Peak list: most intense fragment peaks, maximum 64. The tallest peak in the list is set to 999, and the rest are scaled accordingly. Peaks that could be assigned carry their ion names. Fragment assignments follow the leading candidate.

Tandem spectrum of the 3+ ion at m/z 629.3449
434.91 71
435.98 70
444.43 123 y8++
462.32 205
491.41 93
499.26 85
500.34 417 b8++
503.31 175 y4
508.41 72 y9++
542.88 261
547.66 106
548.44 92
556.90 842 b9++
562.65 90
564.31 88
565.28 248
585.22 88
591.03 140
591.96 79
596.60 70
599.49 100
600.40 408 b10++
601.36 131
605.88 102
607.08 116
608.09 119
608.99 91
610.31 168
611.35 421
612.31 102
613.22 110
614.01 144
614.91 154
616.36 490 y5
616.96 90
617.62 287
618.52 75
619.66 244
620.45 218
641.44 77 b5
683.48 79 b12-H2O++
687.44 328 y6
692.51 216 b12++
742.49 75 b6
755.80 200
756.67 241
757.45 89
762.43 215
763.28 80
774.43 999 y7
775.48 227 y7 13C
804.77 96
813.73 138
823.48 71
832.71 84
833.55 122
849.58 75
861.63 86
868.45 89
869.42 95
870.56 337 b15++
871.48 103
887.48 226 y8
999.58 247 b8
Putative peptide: LREEITEQISALNELK, probability 0.99
Modifications: none; Molecular formula: C81H140N22O29; Mass error: -1.5 ppm; Intensity explained: 46%; Cleavages seen: 9 of 15; Protein match: Formate acetyltransferase (plfB, Q189V5); Protein positions: 208-223; Precursor neutral mass: 1885.013 Da

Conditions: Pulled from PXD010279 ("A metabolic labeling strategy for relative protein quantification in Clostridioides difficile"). organism=Clostridioides difficile 630. Sample conditions: strain: 630Δerm; material: cells; extract: cytosolic protein fraction; medium: brain heart infusion (BHI) complex medium; time: early stationary phase; internal standard: 15N-labelled cells grown on 15N-CDCM. The peptides result from digestion with trypsin. Instrument and fragmentation method: LTQ Orbitrap Velos, CID. Fragment masses are of low resolution, good to about 0.5 m/z.